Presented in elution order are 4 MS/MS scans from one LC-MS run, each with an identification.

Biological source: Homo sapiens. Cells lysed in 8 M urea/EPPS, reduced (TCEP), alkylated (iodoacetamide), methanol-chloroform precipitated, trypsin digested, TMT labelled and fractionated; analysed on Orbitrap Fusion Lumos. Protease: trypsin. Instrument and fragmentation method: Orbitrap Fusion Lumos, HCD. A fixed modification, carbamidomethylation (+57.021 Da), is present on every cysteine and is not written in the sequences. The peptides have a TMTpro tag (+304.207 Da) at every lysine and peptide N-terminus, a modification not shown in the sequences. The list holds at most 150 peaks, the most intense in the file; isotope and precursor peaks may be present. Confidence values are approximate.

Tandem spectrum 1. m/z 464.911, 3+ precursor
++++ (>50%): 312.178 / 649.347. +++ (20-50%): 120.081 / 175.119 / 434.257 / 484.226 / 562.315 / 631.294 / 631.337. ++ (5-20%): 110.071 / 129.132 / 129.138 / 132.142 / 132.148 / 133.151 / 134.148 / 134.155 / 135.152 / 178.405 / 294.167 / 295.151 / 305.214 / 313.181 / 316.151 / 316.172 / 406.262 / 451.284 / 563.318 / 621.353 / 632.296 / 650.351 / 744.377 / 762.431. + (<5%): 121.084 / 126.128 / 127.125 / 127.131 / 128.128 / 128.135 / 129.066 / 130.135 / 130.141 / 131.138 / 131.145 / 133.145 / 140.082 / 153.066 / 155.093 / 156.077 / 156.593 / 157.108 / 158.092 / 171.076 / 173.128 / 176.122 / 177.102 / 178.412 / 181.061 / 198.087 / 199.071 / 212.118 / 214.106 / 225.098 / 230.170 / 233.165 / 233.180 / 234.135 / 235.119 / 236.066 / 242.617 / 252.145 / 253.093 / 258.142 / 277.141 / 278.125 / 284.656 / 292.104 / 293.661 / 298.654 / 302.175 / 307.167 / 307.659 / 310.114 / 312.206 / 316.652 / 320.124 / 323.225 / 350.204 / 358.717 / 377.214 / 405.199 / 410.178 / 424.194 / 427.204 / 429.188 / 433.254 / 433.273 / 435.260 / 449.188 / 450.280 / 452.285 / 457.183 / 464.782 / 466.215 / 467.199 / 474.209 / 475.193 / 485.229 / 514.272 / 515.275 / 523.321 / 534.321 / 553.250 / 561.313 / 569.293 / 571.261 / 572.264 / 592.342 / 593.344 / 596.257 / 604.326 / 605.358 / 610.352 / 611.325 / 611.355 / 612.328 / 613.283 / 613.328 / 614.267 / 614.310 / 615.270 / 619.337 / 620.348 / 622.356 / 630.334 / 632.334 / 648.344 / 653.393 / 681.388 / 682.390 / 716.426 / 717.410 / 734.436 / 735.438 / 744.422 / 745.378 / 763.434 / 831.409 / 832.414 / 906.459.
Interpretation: EQSIFGDHR
Match confidence: confident
Mods: only the fixed ones
Bonds covered: 8 of 8
Organism: Homo sapiens
Measured neutral mass: 1391.711 Da
Annotated peaks: 175.119 -> y1 +R; 312.178 -> y2 +H; 156.593 -> y2^2; 427.204 -> y3 +D; 214.106 -> y3^2; 484.226 -> y4 +G; 242.617 -> y4^2; 631.294 -> y5 +F; 316.151 -> y5^2; 744.377 -> y6 +I; 831.409 -> y7 +S; 434.257 -> b1 +E; 562.315 -> b2 +Q; 649.347 -> b3 +S; 762.431 -> b4 +I; 157.108 -> y1-18; 158.092 -> y1-17; 294.167 -> y2-18; 295.151 -> y2-17; 410.178 -> y3-17; 466.215 -> y4-18; 467.199 -> y4-17; 613.283 -> y5-18; 614.267 -> y5-17; 631.337 -> b3-18; 744.422 -> b4-18; 406.262 -> a1; 534.321 -> a2; 621.353 -> a3; 734.436 -> a4; 225.098 -> internal DH-28; 253.093 -> internal DH; 310.114 -> internal GDH; 320.124 -> internal FGD; 457.183 -> internal FGDH; 110.071 -> Imm-H; 120.081 -> Imm-F; 305.214 -> tag ion; 126.128 -> tag reporter; 127.125 -> tag reporter; 127.131 -> tag reporter; 128.128 -> tag reporter; 128.135 -> tag reporter; 129.132 -> tag reporter; 129.138 -> tag reporter; 130.135 -> tag reporter; 130.141 -> tag reporter; 131.138 -> tag reporter; 131.145 -> tag reporter; 132.142 -> tag reporter; 132.148 -> tag reporter; 133.145 -> tag reporter; 133.151 -> tag reporter; 134.148 -> tag reporter; 134.155 -> tag reporter; 135.152 -> tag reporter; 121.084 -> Imm-F iso1; 176.122 -> y1 iso1; 313.181 -> y2 iso1; 316.652 -> y5^2 iso1; 435.260 -> b1 iso1; 485.229 -> y4 iso1; 563.318 -> b2 iso1; 615.270 -> y5-17 iso1; 622.356 -> a3 iso1; 632.296 -> y5 iso1; 650.351 -> b3 iso1; 735.438 -> a4 iso1; 745.378 -> y6 iso1; 763.434 -> b4 iso1; 832.414 -> y7 iso1
Further peaks fit a co-eluting peptide: FASAVPHTTR, 3+, precursor 464.26. Ions: 377.214 -> y3; 514.272 -> y4; 523.321 -> b2; 610.352 -> b3; 611.325 -> y5; 681.388 -> b4

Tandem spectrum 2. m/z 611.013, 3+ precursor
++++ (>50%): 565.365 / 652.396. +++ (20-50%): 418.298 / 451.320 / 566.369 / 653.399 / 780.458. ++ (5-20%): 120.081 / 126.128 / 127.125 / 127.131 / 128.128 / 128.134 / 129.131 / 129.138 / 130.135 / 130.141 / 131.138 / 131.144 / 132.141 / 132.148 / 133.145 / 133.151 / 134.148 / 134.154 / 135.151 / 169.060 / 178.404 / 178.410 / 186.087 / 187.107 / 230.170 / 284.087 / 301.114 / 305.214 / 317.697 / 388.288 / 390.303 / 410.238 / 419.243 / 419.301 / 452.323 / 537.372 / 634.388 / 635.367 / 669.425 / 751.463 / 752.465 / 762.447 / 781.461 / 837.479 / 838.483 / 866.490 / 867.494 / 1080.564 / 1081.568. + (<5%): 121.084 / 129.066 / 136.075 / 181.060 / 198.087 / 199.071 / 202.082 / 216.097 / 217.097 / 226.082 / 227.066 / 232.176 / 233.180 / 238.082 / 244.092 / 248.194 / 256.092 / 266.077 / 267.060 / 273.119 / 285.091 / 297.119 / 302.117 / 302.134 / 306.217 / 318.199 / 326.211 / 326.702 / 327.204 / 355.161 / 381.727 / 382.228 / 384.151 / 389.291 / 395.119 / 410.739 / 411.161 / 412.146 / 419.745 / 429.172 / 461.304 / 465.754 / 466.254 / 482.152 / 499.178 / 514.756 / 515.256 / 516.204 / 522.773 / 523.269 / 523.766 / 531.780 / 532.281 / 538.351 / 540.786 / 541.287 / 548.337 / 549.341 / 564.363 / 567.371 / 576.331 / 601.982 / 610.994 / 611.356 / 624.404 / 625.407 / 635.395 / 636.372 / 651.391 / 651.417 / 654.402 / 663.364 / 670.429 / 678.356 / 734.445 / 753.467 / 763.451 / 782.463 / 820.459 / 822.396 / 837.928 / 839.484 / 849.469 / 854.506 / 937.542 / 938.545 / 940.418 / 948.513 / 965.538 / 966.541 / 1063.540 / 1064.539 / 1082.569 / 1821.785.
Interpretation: LFSQGQDVSNK
Match confidence: confident
Mods: only the fixed ones
Bonds covered: 9 of 10
Organism: Homo sapiens
Measured neutral mass: 1830.017 Da
Annotated peaks: 451.320 -> y1 +K; 326.702 -> y3^2 +SN; 751.463 -> y4 +V; 866.490 -> y5 +D; 418.298 -> b1 +L; 565.365 -> b2 +F; 652.396 -> b3 +S; 780.458 -> b4 +Q; 837.479 -> b5 +G; 965.538 -> b6 +Q; 1080.564 -> b7 +D; 548.337 -> y2-17; 635.367 -> y3-17; 317.697 -> y3-18^2; 849.469 -> y5-17; 634.388 -> b3-18; 762.447 -> b4-18; 820.459 -> b5-17; 948.513 -> b6-17; 1063.540 -> b7-17; 390.303 -> a1; 537.372 -> a2; 624.404 -> a3; 752.465 -> a4; 937.542 -> a6; 186.087 -> internal QG; 187.107 -> internal VS; 198.087 -> internal SQ-18; 202.082 -> internal SN; 216.097 -> internal SQ; 244.092 -> internal QD; 273.119 -> internal SQG; 301.114 -> internal GQD; 302.134 -> internal DVS; 429.172 -> internal QGQD; 120.081 -> Imm-F; 305.214 -> tag ion; 126.128 -> tag reporter; 127.125 -> tag reporter; 127.131 -> tag reporter; 128.128 -> tag reporter; 128.134 -> tag reporter; 129.131 -> tag reporter; 129.138 -> tag reporter; 130.135 -> tag reporter; 130.141 -> tag reporter; 131.138 -> tag reporter; 131.144 -> tag reporter; 132.141 -> tag reporter; 132.148 -> tag reporter; 133.145 -> tag reporter; 133.151 -> tag reporter; 134.148 -> tag reporter; 134.154 -> tag reporter; 135.151 -> tag reporter; 121.084 -> Imm-F iso1; 302.117 -> internal GQD iso1; 306.217 -> tag ion iso1; 318.199 -> y3-18^2 iso1; 327.204 -> y3^2 iso1; 419.301 -> b1 iso1; 452.323 -> y1 iso1; 549.341 -> y2-17 iso1; 566.369 -> b2 iso1; 567.371 -> b2 iso2; 625.407 -> a3 iso1; 635.395 -> b3-18 iso1; 636.372 -> y3-17 iso1; 653.399 -> b3 iso1; 654.402 -> b3 iso2; 753.467 -> a4 iso1; 763.451 -> b4-18 iso1; 781.461 -> b4 iso1; 782.463 -> b4 iso2; 838.483 -> b5 iso1; 839.484 -> b5 iso2; 867.494 -> y5 iso1; 938.545 -> a6 iso1; 966.541 -> b6 iso1; 1064.539 -> b7-17 iso1; 1081.568 -> b7 iso1; 1082.569 -> b7 iso2

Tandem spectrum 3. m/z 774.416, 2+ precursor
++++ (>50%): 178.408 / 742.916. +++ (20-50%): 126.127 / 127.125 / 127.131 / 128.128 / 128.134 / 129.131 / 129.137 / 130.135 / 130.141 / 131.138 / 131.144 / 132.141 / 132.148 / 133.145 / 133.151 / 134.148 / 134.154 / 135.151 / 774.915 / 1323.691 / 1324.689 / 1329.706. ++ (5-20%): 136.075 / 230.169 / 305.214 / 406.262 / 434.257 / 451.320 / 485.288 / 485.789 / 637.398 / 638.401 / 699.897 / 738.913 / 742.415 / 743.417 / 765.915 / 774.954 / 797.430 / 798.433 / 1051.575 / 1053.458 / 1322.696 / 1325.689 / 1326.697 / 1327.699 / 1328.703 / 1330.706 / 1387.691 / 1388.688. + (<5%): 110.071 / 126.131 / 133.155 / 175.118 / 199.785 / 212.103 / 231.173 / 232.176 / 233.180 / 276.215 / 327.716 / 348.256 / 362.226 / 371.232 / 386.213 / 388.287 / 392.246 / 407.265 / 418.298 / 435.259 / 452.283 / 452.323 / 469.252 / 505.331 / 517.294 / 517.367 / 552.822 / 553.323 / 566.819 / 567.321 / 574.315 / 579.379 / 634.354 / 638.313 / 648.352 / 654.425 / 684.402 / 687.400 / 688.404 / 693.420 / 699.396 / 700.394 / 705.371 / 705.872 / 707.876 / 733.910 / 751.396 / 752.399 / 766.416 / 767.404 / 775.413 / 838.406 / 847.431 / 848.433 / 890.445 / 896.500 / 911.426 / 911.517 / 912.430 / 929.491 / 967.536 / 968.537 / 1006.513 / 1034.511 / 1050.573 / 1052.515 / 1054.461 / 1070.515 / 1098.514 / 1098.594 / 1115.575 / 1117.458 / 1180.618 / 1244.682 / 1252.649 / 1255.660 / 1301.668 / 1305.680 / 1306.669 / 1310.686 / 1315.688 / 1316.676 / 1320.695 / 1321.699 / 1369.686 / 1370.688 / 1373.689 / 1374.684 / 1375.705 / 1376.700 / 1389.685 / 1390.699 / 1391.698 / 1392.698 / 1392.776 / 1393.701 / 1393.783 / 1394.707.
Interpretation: EM[+15.9949]GLCWK
Match confidence: fairly confident
Mods: oxidation on M2
Bonds covered: 6 of 6
Organism: Homo sapiens
Measured neutral mass: 1546.817 Da
Annotated peaks: 451.320 -> y1 +K; 637.398 -> y2 +W; 797.430 -> y3 +C; 967.536 -> y5 +GL; 434.257 -> b1 +E; 638.313 -> b3 +M[+15.9949]G; 751.396 -> b4 +L; 911.426 -> b5 +C; 1050.573 -> y6-64; 517.294 -> b2-64; 574.315 -> b3-64; 687.400 -> b4-64; 847.431 -> b5-64; 406.262 -> a1; 742.415 -> prec-64^2; 305.214 -> tag ion; 126.127 -> tag reporter; 126.131 -> tag reporter; 127.125 -> tag reporter; 127.131 -> tag reporter; 128.128 -> tag reporter; 128.134 -> tag reporter; 129.131 -> tag reporter; 129.137 -> tag reporter; 130.135 -> tag reporter; 130.141 -> tag reporter; 131.138 -> tag reporter; 131.144 -> tag reporter; 132.141 -> tag reporter; 132.148 -> tag reporter; 133.145 -> tag reporter; 133.151 -> tag reporter; 133.155 -> tag reporter; 134.148 -> tag reporter; 134.154 -> tag reporter; 135.151 -> tag reporter; 407.265 -> a1 iso1; 435.259 -> b1 iso1; 452.323 -> y1 iso1; 638.401 -> y2 iso1; 688.404 -> b4-64 iso1; 752.399 -> b4 iso1

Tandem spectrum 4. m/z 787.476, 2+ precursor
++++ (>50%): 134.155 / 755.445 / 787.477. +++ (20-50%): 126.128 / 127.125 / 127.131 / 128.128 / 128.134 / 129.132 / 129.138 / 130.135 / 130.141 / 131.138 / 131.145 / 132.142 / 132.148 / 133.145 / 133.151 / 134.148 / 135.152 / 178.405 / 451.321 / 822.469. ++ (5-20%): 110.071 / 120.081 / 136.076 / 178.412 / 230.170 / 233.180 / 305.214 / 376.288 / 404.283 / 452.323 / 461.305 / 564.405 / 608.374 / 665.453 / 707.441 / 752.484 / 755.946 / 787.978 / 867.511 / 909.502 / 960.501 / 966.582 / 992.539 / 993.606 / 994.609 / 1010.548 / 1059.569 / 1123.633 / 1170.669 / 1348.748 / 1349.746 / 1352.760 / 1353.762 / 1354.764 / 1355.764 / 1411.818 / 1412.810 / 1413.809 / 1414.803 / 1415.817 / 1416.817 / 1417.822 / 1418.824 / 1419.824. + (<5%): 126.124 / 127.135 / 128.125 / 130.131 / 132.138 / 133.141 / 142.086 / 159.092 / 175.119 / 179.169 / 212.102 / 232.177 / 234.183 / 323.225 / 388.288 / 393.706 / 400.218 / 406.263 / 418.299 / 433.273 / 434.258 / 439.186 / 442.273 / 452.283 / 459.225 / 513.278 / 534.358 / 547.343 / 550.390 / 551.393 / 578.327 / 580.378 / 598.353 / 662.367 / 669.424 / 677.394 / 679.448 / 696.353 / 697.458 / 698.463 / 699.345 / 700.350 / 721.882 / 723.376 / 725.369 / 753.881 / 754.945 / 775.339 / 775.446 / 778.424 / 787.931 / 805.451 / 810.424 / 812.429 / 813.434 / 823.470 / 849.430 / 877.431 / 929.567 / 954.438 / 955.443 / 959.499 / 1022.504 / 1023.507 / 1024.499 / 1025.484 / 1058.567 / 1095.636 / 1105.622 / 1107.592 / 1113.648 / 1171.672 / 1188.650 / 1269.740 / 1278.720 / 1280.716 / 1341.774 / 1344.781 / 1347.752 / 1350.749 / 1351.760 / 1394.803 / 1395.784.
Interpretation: VGFVDSTIK
Match confidence: confident
Mods: only the fixed ones
Bonds covered: 8 of 8
Organism: Homo sapiens
Measured neutral mass: 1572.937 Da
Annotated peaks: 451.321 -> y1 +K; 564.405 -> y2 +I; 665.453 -> y3 +T; 752.484 -> y4 +S; 867.511 -> y5 +D; 434.258 -> y5^2; 966.582 -> y6 +V; 1113.648 -> y7 +F; 1170.669 -> y8 +G; 404.283 -> b1 +V; 461.305 -> b2 +G; 608.374 -> b3 +F; 707.441 -> b4 +V; 822.469 -> b5 +D; 909.502 -> b6 +S; 1010.548 -> b7 +T; 1123.633 -> b8 +I; 1095.636 -> y7-18; 992.539 -> b7-18; 1105.622 -> b8-18; 376.288 -> a1; 580.378 -> a3; 679.448 -> a4; 787.477 -> prec^2; 120.081 -> Imm-F; 305.214 -> tag ion; 126.124 -> tag reporter; 126.128 -> tag reporter; 127.125 -> tag reporter; 127.131 -> tag reporter; 127.135 -> tag reporter; 128.125 -> tag reporter; 128.128 -> tag reporter; 128.134 -> tag reporter; 129.132 -> tag reporter; 129.138 -> tag reporter; 130.131 -> tag reporter; 130.135 -> tag reporter; 130.141 -> tag reporter; 131.138 -> tag reporter; 131.145 -> tag reporter; 132.138 -> tag reporter; 132.142 -> tag reporter; 132.148 -> tag reporter; 133.141 -> tag reporter; 133.145 -> tag reporter; 133.151 -> tag reporter; 134.148 -> tag reporter; 134.155 -> tag reporter; 135.152 -> tag reporter; 452.323 -> y1 iso1; 787.978 -> prec^2 iso1; 823.470 -> b5 iso1; 1171.672 -> y8 iso1